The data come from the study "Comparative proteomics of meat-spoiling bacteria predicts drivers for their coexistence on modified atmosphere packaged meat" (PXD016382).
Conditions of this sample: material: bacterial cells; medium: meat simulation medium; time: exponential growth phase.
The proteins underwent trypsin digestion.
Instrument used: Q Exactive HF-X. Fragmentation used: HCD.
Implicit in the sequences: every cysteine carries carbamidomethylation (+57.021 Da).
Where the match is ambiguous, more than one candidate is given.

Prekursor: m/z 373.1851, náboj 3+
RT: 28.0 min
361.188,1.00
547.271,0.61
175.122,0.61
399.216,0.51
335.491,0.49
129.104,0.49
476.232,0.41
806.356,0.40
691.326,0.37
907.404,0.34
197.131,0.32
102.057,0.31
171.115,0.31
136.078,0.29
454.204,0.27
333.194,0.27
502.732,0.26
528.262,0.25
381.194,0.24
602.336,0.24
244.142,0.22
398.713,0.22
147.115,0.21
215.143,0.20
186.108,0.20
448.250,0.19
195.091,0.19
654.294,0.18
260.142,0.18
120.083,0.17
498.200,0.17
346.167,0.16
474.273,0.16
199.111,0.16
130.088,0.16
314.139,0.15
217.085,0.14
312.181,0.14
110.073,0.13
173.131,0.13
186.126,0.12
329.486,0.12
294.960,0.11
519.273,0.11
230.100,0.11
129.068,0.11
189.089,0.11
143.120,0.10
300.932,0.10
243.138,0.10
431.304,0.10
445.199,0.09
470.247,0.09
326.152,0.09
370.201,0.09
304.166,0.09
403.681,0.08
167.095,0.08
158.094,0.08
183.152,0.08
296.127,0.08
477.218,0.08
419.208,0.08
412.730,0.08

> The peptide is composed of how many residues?
9 residues.

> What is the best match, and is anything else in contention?
LPTDYESHR
Confidence: very high

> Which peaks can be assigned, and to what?
175.122 (y1), 312.181 (y2), 399.216 (y3), 528.262 (y4), 691.326 (y5), 346.167 (y5^2+), 403.681 (y6^2+), 907.404 (y7), 454.204 (y7^2+), 502.732 (y8^2+), 335.491 (y8^3+), 158.094 (y1-17), 445.199 (y7-18^2+), 183.152 (a2), 296.127 (int(PTD-18)), 314.139 (int(PTD)), 102.057 (E immonium), 110.073 (H immonium), 136.078 (Y immonium)